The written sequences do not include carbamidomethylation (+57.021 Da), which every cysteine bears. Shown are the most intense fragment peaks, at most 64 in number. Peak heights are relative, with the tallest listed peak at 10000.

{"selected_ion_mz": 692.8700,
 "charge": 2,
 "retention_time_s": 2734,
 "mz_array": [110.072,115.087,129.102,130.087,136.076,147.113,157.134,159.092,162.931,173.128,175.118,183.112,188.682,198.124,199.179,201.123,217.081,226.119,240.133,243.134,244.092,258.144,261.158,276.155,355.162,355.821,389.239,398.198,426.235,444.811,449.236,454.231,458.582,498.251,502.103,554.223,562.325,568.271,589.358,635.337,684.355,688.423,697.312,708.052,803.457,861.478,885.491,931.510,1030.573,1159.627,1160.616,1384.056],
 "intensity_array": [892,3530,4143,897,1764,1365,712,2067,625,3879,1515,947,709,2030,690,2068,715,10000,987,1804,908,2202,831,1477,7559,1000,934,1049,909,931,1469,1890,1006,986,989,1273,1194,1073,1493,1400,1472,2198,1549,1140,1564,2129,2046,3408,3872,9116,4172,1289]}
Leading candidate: PQEVQDVSLLEK
How sure: 0.99
Monoisotopic mass: 1383.7246 Da; Intensity explained: 65%; From protein: Regulation of nuclear pre-mRNA domain-containing protein 1B (RPRD1B, Q9NQG5); Protein positions: 205-216; Organism: Homo sapiens; Neutral mass: 1383.725 Da
Assigned peaks: 147.11 y1, 276.16 y2, 389.24 y3, 589.36 y5, 688.42 y6, 803.46 y7, 931.51 y8, 1030.57 y9, 1159.63 y10, 226.12 b2, 355.16 b3, 454.23 b4, 697.31 b6, 129.10 y1-18, 130.09 y1-17, 258.14 y2-18, 635.34 y11-18^2, 198.12 a2, 426.24 a4, 684.36 prec-17^2, 173.13 int. SL-28, 183.11 int. SL-18, 201.12 int. SL, 243.13 int. LE, 244.09 int. QD

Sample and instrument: Source species: Homo sapiens. Fragmentation type: HCD.